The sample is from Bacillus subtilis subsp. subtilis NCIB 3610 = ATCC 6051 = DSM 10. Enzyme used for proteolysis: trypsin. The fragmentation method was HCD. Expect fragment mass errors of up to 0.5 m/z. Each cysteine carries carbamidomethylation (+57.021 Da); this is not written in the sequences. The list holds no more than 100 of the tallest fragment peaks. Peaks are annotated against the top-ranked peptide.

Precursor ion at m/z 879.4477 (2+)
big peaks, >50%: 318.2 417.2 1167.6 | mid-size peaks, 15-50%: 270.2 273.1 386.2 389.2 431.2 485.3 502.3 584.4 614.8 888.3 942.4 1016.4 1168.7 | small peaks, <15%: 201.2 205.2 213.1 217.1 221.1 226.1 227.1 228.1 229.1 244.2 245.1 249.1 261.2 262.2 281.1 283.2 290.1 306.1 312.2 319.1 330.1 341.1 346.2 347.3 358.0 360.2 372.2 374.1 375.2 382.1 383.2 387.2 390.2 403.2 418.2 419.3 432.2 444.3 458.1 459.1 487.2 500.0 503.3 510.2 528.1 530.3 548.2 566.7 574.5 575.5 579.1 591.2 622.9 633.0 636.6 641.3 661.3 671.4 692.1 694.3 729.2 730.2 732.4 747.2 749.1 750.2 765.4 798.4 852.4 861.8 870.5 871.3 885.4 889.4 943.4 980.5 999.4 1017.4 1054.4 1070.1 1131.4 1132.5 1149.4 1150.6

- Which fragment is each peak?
  205.2 -> b_2; 273.1 -> y_2-NH3; 290.1 -> y_2 or a_3; 318.2 -> b_3; 389.2 -> a_4; 417.2 -> b_4; 418.2 -> b_4+i; 419.3 -> y_3; 502.3 -> a_5; 530.3 -> b_5; 579.1 -> y_4; 614.8 -> y_10²⁺; 671.4 -> y_11²⁺; 852.4 -> b_8-H2O; 888.3 -> y_7; 889.4 -> y_7+i; 999.4 -> y_8-NH3; 1016.4 -> y_8; 1017.4 -> y_8+i; 1131.4 -> y_9; 1132.5 -> y_9+i

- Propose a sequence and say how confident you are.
  FGIVIPDQPVLCEDR (99%)

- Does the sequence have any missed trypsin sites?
  No site was missed.

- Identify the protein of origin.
  Probable xanthine dehydrogenase subunit D (pucD, O32144), residues 76 to 90.

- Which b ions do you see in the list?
  b2, b3, b4 and b5.

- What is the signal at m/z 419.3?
  The ion y_3 accounts for m/z 419.3: the last 3 residues (EDR), charge 1+.